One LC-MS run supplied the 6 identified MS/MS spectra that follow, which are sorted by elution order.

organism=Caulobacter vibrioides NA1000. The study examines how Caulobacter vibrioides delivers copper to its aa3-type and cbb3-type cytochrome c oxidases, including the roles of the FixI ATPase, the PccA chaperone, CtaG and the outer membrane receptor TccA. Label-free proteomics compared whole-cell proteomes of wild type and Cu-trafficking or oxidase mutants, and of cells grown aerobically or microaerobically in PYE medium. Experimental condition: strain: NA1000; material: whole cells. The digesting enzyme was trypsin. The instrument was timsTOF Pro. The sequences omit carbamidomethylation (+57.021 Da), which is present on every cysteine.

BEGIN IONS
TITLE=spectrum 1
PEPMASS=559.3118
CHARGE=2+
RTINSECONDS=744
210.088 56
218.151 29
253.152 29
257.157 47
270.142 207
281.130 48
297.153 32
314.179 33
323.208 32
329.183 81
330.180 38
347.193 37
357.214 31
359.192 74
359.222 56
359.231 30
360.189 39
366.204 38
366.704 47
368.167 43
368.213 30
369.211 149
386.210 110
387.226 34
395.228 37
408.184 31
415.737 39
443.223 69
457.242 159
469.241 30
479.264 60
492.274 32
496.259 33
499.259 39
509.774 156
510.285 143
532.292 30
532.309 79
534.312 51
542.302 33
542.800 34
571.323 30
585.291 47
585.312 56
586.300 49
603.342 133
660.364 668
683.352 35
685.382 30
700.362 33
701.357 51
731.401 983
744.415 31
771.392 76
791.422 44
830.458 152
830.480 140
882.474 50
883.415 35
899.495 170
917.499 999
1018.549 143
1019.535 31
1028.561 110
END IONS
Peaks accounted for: y2 218.151; y3 347.193; y5 532.309; y6 603.342; y7 660.364; y8 731.401; y8^2+ 366.204; y9 830.480; y9^2+ 415.737; y10 917.499; y11 1018.549; y11^2+ 509.774; b4 387.226; y3-H2O 329.183; y10-H2O 899.495; b3-H2O 270.142; b4-H2O 369.211; b10-H2O 882.474; int(GAGK) 314.179; int(TSVA) 359.192
Interpretation: VTSVAGAGKEAK
How sure: near certain
Theoretical neutral mass: 1116.6139 Da
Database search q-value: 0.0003
Precursor neutral mass: 1116.609 Da

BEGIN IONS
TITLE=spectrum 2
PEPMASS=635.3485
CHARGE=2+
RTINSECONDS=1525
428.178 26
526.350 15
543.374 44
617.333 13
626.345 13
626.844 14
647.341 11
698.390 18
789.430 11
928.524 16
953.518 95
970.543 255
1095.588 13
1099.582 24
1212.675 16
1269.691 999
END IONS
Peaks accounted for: y4 543.374; y9 970.543; y10 1099.582; y11 1212.675; b11 1095.588; y4-NH3 526.350; y6-NH3 698.390; y9-NH3 953.518; p-H2O^2+ 626.345; p-NH3^2+ 626.844; p 1269.691; int(PGTGD) 428.178
Interpretation: GLEPGTGDVLRR
How sure: very likely
Theoretical neutral mass: 1268.6837 Da
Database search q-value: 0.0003
Precursor neutral mass: 1268.682 Da

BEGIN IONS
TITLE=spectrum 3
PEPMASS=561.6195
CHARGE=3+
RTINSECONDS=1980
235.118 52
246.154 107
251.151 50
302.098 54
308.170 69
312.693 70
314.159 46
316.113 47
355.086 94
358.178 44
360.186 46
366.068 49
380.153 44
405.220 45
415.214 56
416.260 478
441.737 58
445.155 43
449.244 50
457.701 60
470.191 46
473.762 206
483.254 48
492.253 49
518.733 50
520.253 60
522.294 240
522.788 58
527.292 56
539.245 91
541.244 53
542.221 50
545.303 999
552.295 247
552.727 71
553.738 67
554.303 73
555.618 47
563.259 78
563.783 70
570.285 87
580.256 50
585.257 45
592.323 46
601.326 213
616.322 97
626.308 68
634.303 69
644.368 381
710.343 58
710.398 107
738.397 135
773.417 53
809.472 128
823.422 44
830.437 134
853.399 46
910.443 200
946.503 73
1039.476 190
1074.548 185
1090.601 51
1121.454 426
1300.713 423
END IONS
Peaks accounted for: y2 246.154; y4 416.260; y5 545.303; y6 644.368; y7 773.417; y8 830.437; b2 251.151; b3 308.170; b4 405.220; b5 552.295; b7 738.397; b9 910.443; b10 1039.476; b10^2+ 520.253; b12^2+ 634.303; y5-H2O 527.292; b14-H2O^2+ 710.343; a7 710.398; p-H2O^3+ 555.618; int(DGE) 302.098
Interpretation: LHGPFVSDGEVEAVAR
How sure: near certain
Theoretical neutral mass: 1681.8424 Da
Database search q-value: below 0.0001
Precursor neutral mass: 1681.837 Da

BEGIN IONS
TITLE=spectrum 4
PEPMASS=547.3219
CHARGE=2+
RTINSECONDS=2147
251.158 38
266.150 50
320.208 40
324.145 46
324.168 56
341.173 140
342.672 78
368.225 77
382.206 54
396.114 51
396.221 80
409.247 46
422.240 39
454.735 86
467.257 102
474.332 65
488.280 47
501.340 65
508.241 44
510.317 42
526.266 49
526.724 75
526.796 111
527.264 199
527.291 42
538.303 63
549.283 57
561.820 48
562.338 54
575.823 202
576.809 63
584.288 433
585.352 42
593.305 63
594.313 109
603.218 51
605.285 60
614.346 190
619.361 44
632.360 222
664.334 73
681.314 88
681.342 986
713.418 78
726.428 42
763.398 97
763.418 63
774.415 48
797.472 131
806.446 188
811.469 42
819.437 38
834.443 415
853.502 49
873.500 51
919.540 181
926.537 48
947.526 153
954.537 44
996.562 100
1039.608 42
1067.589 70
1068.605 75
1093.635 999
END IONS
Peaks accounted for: y5 501.340; y7 713.418; b5 593.305; b7 763.418; b7^2+ 382.206; b8 834.443; b9 947.526; a8 806.446; a9 919.540; p 1093.635
Interpretation: [Gln->pyro-Glu]-QLRPDLGALK
How sure: very likely
Theoretical neutral mass: 1092.6291 Da
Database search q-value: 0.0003
Precursor neutral mass: 1092.629 Da

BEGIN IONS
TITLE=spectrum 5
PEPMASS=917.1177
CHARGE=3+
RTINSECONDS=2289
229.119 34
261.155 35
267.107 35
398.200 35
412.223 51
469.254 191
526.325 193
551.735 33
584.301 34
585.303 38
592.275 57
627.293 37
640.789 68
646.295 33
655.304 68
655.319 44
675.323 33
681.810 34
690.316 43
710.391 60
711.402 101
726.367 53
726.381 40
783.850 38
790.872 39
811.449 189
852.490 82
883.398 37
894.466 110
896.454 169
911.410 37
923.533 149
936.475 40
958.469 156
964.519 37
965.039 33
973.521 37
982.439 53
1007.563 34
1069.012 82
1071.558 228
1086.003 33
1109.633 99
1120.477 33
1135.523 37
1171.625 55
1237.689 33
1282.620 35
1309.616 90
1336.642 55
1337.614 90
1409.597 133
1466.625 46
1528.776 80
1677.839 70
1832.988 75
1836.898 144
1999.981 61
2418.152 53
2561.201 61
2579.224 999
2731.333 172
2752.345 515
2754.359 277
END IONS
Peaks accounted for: y3 261.155; y5 469.254; y7 710.391; y8 811.449; y9 958.469; y10 1071.558; y15 1528.776; y20 1999.981; y21^2+ 1069.012; y25 2579.224; b14^2+ 690.316; b23 2418.152; y10-CH4SO 1007.563; y25-H2O 2561.201
Interpretation: GIPVDMHEGEGVSAAEVIM[Oxidation]TQLHAGGK
How sure: very likely
Theoretical neutral mass: 2748.3211 Da
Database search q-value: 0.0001
Precursor neutral mass: 2748.331 Da

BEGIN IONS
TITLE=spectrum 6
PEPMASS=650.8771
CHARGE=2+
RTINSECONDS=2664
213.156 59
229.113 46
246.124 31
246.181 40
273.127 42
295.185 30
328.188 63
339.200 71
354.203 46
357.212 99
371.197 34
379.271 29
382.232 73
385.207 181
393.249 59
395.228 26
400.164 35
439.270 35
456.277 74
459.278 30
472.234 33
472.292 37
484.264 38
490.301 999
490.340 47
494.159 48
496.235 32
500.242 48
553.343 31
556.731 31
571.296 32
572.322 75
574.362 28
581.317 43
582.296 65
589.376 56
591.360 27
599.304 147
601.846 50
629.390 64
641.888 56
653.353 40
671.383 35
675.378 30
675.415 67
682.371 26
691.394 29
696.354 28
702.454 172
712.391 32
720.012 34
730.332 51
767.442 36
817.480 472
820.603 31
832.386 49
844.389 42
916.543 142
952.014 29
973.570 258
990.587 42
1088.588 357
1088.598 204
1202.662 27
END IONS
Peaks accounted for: y2 246.181; y3 393.249; y4 490.301; y5 589.376; y6 702.454; y7 817.480; y8 916.543; y9 973.570; y10 1088.598; b2 213.156; b3 328.188; b4 385.207; b6 599.304; b7 712.391; y4-H2O 472.292; a4 357.212
Interpretation: VLDGVDLVPFVK
How sure: near certain
Theoretical neutral mass: 1299.7438 Da
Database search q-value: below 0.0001
Precursor neutral mass: 1299.740 Da